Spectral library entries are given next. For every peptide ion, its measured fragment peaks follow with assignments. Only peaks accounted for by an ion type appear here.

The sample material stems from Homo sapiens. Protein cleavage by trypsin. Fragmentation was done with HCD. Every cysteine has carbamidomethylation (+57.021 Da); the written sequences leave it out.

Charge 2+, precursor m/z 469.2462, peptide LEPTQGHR
101.071 10 imm(Q)
102.055 7 imm(E)
110.072 3 imm(H)
171.113 4 PT-CO internal
175.119 17 y1
199.108 8 PT internal
215.139 51 a2
243.134 27 b2
299.657 2 y5²⁺
339.175 7 y6-H2O²⁺
348.183 100 y6²⁺
369.198 6 y3
403.701 9 y7-H2O²⁺
497.256 12 y4
598.307 12 y5
695.358 67 y6
ID confidence: firm

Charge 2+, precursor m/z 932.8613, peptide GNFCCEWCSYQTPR
172.071 28 b2
175.118 15 y1
272.171 77 y2
308.106 5 FC internal
319.139 33 b3
321.067 5 CC internal
373.219 72 y3
450.111 9 CCE internal
479.168 6 b4
501.278 30 y4
664.340 34 y5
751.371 64 y6
768.238 8 b6
893.391 6 y7-H2O
911.405 100 y7
937.290 9 b7-NH3
954.324 8 b7
1097.489 92 y8
1226.521 42 y9
1386.557 66 y10
1546.599 31 y11
1547.600 32 y11 isotope
ID confidence: firm